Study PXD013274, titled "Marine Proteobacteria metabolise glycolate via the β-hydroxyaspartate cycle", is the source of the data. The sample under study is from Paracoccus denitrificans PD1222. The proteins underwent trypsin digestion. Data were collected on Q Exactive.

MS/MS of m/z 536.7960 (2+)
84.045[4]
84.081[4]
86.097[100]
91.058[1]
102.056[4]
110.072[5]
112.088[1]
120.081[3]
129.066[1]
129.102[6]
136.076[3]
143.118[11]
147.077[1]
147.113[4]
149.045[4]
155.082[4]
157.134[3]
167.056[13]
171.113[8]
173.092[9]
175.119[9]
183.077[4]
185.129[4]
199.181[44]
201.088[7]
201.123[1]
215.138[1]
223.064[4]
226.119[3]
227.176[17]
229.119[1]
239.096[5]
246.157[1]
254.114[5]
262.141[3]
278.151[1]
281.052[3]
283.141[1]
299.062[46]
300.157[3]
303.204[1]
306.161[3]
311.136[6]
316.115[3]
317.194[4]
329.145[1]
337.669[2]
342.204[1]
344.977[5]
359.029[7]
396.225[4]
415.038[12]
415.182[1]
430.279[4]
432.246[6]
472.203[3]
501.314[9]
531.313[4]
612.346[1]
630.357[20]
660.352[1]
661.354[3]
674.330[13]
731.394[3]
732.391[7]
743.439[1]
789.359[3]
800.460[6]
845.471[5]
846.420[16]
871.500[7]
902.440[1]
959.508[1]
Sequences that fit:
  LIDAEVGIDK | probable
PTMs: none
Elemental formula: C47H81N11O17
Explained intensity: 43%
Backbone bonds with an ion: 8 of 9
Protein match: Transcriptional regulator, AsnC family (Pden_4957, A1BBX3)
Location: 125-134
Species: Paracoccus denitrificans
Order not shown by the fragments: G7-I8
Ion assignments: immonium L/I = 86.097, a2 = 199.181, b2 = 227.176, y8 = 846.420, y1-H2O = 129.102, y4 = 432.246, immonium K-NH3 = 84.081, immonium E = 102.056, y5 = 531.313, y1 = 147.113, immonium E-H2O = 84.045, DAE internal = 316.115, y7 = 731.394, y2 = 262.141, IDA internal = 300.157, y9 = 959.508, y6 = 660.352, b3 = 342.204, DAEV internal = 415.182
Probable second peptide in the scan: EAAGIEALAAR/2 at m/z 536.29, with y1 = 175.119, b2 = 201.088, y2 = 246.157, y3 = 317.194, b4 = 329.145, y4 = 430.279, y5 = 501.314, y6 = 630.357, y7 = 743.439, y8 = 800.460, y9 = 871.500